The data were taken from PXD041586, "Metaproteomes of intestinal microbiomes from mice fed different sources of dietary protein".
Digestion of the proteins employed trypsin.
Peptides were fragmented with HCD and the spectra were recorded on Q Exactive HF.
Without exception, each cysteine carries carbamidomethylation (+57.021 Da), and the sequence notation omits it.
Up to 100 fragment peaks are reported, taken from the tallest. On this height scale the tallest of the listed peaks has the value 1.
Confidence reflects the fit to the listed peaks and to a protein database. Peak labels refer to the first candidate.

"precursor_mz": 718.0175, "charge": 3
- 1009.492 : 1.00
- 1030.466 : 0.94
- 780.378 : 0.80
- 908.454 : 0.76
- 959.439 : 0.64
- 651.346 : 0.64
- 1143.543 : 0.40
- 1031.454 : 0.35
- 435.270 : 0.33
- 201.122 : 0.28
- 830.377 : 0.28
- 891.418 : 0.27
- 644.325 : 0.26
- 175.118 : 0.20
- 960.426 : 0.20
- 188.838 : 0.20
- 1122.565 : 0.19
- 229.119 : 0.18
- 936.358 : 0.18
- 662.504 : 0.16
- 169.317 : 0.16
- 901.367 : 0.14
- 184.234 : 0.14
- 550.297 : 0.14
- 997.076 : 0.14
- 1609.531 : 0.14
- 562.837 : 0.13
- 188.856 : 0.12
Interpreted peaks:
175.118 y1
435.270 y3
550.297 y4
651.346 y5
780.378 y6
908.454 y7
1009.492 y8
1122.565 y9
644.325 b6
830.377 b8
959.439 b9
1030.466 b10
1143.543 b11
891.418 y7-NH3
201.122 int DL-CO
229.119 int DL
Proposed sequence: KSDLEAN[Deamidated]AEALTQETDFLR (fairly confident)
Molecular formula: C91H146N24O36; Theoretical neutral mass: 2151.0332 Da; Cleavages seen: 11 of 18; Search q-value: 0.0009; Measured neutral mass: 2151.031 Da; Order taken from the database: K1-A6, N7-A8, F17-L18